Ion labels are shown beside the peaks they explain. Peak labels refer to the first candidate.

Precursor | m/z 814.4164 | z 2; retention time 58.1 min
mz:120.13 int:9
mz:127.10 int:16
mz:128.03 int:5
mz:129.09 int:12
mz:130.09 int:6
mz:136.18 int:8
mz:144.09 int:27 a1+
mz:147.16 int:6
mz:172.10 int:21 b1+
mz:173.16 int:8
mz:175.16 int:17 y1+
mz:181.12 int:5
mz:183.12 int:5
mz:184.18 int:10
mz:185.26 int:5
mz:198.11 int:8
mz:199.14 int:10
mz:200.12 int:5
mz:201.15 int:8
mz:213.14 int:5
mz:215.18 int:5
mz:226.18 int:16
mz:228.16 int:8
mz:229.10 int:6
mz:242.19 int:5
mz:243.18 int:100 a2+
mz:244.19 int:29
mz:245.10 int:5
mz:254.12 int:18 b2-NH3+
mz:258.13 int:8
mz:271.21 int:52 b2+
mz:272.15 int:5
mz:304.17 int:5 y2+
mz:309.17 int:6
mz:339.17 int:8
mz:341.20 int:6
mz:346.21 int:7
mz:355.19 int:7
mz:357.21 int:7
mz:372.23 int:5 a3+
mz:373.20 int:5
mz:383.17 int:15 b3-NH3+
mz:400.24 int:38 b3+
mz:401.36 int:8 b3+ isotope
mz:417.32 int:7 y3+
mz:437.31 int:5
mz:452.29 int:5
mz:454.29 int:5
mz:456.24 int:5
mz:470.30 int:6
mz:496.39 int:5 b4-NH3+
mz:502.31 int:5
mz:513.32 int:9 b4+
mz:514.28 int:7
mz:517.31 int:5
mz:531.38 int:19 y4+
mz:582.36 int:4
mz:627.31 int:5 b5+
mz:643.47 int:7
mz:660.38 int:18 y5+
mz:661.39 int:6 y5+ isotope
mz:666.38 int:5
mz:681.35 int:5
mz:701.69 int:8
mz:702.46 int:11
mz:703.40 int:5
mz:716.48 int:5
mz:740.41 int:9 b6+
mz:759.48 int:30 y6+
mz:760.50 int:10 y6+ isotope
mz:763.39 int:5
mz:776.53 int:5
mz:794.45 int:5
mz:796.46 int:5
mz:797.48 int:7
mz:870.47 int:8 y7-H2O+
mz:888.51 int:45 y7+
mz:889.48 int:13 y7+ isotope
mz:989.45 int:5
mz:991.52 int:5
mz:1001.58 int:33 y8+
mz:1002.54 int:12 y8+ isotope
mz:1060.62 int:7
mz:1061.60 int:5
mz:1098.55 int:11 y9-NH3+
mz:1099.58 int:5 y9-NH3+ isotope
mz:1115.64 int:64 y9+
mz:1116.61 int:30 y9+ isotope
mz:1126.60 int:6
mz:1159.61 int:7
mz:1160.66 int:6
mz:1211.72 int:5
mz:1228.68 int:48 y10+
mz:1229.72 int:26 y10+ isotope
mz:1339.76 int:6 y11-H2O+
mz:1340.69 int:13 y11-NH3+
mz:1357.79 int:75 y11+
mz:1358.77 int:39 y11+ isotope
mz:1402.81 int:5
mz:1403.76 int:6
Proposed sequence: [Carbamidomethyl]-NVELNLEVENLER, 85%; or anything else, 15%
PTMs: carbamidomethylation on the N-terminus
Formula: C68H114N20O26
Protein match: Uncharacterized protein (A0A913WWE5)
Position in protein: 1353-1365

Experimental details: The analysed material came from Exaiptasia diaphana. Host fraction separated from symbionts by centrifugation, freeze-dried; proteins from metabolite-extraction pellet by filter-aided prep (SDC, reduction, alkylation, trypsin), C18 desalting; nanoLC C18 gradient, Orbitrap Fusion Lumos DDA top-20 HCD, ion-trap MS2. Conditions of this sample: material: host tissue fraction (symbionts removed). Protein cleavage by trypsin. Instrument: Orbitrap Fusion Lumos, HCD. The fragment scans are low resolution (about ±0.5 m/z).